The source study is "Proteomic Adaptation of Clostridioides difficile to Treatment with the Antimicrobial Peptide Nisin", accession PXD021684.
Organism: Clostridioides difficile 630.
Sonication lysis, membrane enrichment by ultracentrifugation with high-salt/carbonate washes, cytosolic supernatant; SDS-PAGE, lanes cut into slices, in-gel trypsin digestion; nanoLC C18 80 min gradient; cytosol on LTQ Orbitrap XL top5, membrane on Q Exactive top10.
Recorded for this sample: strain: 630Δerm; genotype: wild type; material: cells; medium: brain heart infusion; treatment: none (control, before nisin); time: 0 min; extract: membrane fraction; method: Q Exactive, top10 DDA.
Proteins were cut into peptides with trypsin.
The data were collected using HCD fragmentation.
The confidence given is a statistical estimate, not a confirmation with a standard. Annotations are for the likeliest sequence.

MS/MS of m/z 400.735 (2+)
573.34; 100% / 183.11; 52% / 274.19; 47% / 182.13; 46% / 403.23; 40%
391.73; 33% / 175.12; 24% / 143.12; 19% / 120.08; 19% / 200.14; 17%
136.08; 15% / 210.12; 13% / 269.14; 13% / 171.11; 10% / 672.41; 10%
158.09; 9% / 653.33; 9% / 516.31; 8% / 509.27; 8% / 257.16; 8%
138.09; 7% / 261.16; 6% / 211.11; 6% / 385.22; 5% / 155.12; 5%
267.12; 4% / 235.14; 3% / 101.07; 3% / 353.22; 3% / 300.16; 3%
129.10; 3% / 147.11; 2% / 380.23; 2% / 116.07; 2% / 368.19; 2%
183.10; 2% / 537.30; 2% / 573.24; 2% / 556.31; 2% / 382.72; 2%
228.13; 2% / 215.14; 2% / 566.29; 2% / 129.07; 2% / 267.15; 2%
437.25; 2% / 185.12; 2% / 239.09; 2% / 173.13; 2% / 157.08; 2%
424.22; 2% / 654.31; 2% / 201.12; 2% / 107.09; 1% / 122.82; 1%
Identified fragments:
101.07: a(1)
143.12: GL-CO internal
158.09: y(1)-NH3
171.11: GL internal
175.12: y(1)
200.14: a(2)
210.12: b(2)-H2O
211.11: b(2)-NH3
228.13: b(2)
257.16: a(3)
267.15: b(3)-H2O
274.19: y(2)
300.16: GLE internal
380.23: b(4)-H2O
385.22: y(3)-H2O
391.73: parent-H2O²⁺
403.23: y(3)
509.27: b(5)-H2O
516.31: y(4)
556.31: y(5)-NH3
573.34: y(5)
672.41: y(6)
Interpretation: QVGLEVR
Estimated probability: 99%
Alternatives: -
Modified residues: none | Chemical formula: C34H61N11O11 | Calculated monoisotopic mass: 799.4552 Da | Intensity explained: 63% | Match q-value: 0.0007 | Precursor neutral mass: 799.455 Da | Residues the ladder does not order: none